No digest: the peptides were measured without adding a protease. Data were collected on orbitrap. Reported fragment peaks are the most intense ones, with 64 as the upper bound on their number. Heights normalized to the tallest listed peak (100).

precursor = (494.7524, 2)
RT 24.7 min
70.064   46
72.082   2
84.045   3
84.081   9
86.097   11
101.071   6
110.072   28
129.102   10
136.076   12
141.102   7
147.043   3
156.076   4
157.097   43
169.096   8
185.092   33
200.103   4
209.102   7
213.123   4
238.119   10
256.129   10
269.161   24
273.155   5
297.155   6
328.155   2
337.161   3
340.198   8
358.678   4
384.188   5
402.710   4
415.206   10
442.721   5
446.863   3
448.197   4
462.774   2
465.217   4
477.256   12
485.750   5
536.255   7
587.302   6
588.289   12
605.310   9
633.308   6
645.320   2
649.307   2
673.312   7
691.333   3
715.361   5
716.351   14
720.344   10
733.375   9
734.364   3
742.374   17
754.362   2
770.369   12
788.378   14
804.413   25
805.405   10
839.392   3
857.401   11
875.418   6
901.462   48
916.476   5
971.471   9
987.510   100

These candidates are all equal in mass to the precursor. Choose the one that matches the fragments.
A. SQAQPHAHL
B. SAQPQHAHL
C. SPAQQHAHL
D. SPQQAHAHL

C
The b and y ions that match come to 7 for A, 9 for B, 14 for C and 10 for D.

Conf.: almost certain, 99%
Matched peaks: imm P = 70.06, imm Q-17 = 84.05, imm L/I = 86.10, imm Q = 101.07, imm H = 110.07, internal-PA-28 = 141.10, a2 = 157.10, internal-PA = 169.10, b2 = 185.09, internal-AQ = 200.10, internal-HA = 209.10, b3-18 = 238.12, b3 = 256.13, y2 = 269.16, internal-PAQ = 297.16, internal-QHA = 337.16, y3 = 340.20, y6-17^2 = 358.68, b4 = 384.19, y7^2 = 402.71, y8-17^2 = 442.72, y4 = 477.26, precursor-18^2 = 485.75, y5-17 = 588.29, y5 = 605.31, internal-PAQQHA = 633.31, b6 = 649.31, y6-17 = 716.35, b7 = 720.34, y6 = 733.38, y7 = 804.41, b8-18 = 839.39, b8 = 857.40, y8 = 901.46